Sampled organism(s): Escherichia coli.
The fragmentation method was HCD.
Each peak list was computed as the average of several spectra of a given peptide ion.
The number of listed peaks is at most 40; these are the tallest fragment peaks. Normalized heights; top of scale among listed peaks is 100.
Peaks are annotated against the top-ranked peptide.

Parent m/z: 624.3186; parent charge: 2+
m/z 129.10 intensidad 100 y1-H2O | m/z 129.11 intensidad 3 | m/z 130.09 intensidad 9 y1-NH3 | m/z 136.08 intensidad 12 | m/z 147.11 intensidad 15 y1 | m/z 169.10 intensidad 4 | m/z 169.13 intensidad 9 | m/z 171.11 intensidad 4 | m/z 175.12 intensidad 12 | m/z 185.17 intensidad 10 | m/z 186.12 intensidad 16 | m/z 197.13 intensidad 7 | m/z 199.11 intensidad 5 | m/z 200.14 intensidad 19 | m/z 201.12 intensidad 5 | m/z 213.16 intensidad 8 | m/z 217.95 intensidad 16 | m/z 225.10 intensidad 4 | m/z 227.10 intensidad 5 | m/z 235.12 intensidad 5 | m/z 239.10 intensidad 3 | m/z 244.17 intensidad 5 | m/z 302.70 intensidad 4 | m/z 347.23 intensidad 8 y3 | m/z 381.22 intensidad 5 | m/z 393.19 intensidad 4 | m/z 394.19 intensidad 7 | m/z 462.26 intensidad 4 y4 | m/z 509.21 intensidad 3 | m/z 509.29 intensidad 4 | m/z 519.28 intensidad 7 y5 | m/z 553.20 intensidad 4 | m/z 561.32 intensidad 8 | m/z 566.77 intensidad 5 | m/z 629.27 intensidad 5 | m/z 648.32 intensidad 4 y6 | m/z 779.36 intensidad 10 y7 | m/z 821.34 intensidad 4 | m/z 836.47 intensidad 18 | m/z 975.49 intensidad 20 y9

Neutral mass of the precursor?
The expression (m/z − 1.00728) × 2 evaluates to 1246.623 Da.

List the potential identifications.
  SGKPVMEGN[Deamidated]SLK [high, 99%]

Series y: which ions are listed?
y1, y3, y4, y5, y6, y7 and y9.

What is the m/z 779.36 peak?
For m/z 779.36, the assignment is y7: the last 7 residues (MEGNSLK), charge 1+.